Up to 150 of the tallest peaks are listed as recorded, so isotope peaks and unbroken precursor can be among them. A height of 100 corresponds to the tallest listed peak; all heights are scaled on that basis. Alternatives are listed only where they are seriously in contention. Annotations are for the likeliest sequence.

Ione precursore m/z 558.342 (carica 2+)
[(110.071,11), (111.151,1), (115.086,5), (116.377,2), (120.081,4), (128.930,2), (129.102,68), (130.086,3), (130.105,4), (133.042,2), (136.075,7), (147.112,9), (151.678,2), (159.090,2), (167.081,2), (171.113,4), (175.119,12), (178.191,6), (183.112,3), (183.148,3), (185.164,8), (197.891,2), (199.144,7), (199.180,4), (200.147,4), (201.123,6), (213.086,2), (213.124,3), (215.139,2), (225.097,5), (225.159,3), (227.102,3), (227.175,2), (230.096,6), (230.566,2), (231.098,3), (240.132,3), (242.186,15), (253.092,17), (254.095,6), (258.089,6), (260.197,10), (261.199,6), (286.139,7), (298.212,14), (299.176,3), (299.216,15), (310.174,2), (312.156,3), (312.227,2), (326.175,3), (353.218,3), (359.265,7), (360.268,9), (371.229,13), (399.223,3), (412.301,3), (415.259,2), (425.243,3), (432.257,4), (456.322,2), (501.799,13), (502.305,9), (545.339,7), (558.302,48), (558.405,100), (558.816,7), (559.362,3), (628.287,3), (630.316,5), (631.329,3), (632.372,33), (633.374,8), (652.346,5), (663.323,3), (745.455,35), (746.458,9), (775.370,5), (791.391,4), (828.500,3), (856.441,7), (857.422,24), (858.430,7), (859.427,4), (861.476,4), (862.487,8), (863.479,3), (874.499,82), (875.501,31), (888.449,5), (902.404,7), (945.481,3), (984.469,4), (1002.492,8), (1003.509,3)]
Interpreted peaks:
874.499,y_8
745.455,y_7
632.372,y_6
875.501,y_8 isotope
242.186,b_2
371.229,b_3
501.799,y_9^2+
175.119,y_1
502.305,y_9^2+ isotope
746.458,y_7 isotope
633.374,y_6 isotope
545.339,y_5
432.257,y_4
225.159,b_2-NH3
353.218,b_3-H2O
Peptide call: LKEISLSAVR (0.99)
Modifications: none
Explained intensity: 32%
Bonds covered: 7 of 9
Protein: Tyrosine-protein kinase transmembrane receptor ROR2 (ROR2, Q01974)
Taxon: Homo sapiens
Neutral mass: 1114.669 Da

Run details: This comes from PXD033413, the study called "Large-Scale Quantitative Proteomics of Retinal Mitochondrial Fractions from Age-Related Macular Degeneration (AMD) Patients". Species: Homo sapiens. Conditions of this sample: material: retinal pigment epithelium, organelle-enriched fraction; clinical group: no AMD (Minnesota Grading System stage 1). The proteins underwent trypsin digestion. The measurements were made on Orbitrap Fusion Lumos.